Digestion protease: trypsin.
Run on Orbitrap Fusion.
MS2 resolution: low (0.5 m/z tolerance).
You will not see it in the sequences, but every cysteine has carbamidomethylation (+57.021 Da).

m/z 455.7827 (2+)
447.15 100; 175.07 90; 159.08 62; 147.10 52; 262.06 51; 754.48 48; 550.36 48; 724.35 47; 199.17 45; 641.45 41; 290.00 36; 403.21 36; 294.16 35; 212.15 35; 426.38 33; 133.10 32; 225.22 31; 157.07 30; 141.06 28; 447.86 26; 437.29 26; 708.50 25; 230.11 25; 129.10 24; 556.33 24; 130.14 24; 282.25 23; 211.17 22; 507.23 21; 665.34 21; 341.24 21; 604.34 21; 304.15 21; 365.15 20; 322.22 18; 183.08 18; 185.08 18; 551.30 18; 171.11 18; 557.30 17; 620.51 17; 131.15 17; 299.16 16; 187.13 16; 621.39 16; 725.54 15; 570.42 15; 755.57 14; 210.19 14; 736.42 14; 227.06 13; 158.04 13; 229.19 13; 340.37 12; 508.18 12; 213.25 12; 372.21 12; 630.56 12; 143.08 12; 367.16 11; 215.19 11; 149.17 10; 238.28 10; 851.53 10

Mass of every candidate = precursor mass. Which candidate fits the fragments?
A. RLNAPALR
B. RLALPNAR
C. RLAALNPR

Candidate B, RLALPNAR. How many b and y ions match? 4 for A, 9 for B and 6 for C.

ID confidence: 99%
Identified fragments: y1 (175.07); y5 (570.42); y6 (641.45); y7 (754.48); b3 (341.24); b6 (665.34); b7 (736.42); y1-H2O (157.07); b4-NH3 (437.29); a1 (129.10); y2-NH3 or y4^2 (229.19); prec-H2O^2 (447.15); y7 13C (755.57)